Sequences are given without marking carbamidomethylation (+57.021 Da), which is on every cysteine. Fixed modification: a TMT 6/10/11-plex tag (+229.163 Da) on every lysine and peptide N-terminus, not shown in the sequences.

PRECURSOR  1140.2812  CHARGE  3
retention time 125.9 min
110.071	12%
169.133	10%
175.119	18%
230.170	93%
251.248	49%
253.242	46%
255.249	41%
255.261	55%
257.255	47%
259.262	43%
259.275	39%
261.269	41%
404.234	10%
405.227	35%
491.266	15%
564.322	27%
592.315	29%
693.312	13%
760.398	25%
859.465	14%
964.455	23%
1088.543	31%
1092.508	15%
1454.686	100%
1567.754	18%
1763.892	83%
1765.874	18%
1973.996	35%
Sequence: SSSTPAVGGDKPLPVLPQHQAMIEDMVR, probability 99%
Mods: only the fixed ones
Mass error: +1.9 ppm
Intensity explained: 60%
Backbone bonds with an ion: 14 of 27
Neutral mass: 3417.822 Da
Order taken from the database: S1-S2, P5-A6, G8-D10, P12-L13, P14-V15, P17-H19, A21-D25, M26-V27
Annotation:
110.071,H immonium
175.119,y1+
230.170,cleaved tag
404.234,b2+
405.227,y3+
491.266,b3+
564.322,a4+
592.315,b4+
693.312,int. PQHQAM
760.398,b6+
859.465,b7+
964.455,y8+
1088.543,b10+
1092.508,y9+
1454.686,y12+
1567.754,y13+
1763.892,y15+
1973.996,y17+

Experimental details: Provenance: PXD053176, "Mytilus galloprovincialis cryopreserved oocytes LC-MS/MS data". Organism of origin: Mytilus galloprovincialis. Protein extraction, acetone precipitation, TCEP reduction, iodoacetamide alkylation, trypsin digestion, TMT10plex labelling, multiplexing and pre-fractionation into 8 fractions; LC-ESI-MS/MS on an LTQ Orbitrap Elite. Recorded for this sample: material: oocytes; multiplexed conditions: seawater control, DMSO 1.5 M, ethylene glycol 1.5 M, each cryoprotectant with flash freezing or monitored slow freezing; fraction: 6. Digestion was done with trypsin. The experiment used LTQ Orbitrap Elite as its mass spectrometer.